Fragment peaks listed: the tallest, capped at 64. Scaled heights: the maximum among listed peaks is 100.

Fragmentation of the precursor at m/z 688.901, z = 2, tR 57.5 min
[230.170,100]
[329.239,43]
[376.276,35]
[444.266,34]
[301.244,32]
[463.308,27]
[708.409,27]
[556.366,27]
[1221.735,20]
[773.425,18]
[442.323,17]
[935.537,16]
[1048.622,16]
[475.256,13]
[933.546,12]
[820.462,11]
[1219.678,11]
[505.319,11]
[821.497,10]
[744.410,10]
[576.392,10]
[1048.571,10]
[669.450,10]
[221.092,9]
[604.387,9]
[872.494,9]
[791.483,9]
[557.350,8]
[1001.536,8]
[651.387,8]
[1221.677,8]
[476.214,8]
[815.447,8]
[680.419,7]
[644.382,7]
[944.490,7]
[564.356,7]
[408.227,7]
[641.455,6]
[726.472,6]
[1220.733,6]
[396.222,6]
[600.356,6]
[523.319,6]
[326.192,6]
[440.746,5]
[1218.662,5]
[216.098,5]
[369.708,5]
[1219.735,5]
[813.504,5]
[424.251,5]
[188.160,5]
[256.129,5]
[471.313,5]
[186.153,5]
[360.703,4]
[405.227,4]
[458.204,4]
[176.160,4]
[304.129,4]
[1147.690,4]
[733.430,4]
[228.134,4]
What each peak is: 230.170 [tag ion], 301.244 [a(1)], 329.239 [b(1)], 376.276 [y(1)], 444.266 [b(2)], 505.319 [y(2)], 557.350 [b(3)], 604.387 [y(3)], 644.382 [b(4)], 733.430 [y(4)], 773.425 [b(5)], 820.462 [y(5)], 872.494 [b(6)], 933.546 [y(6)], 1001.536 [b(7)], 1048.571 [y(7)]
Suggested sequence: (tmt)-VDLSEVEK(tmt)
How sure: good, 90%
Formula: C55[13C]8H107N11[15N]2O20; Monoisotopic mass: 1375.7964 Da; Explained intensity: 46%; Bond coverage: 7 of 7; Protein match: Beta-alanyl-bioamine nonribosomal peptide synthetase ebony (e, Q9VDC6); Species: Drosophila melanogaster; Order taken from the database: none

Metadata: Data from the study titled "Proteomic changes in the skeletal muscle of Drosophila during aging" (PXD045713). The analysed material came from Drosophila melanogaster. Experimental condition: run type: fraction series; strain: w1118; material: thorax (skeletal muscle), male; mixed conditions: age 1 week and 8 weeks; fraction: 11. The digesting enzyme was trypsin. Spectra were recorded on Orbitrap Fusion using HCD fragmentation.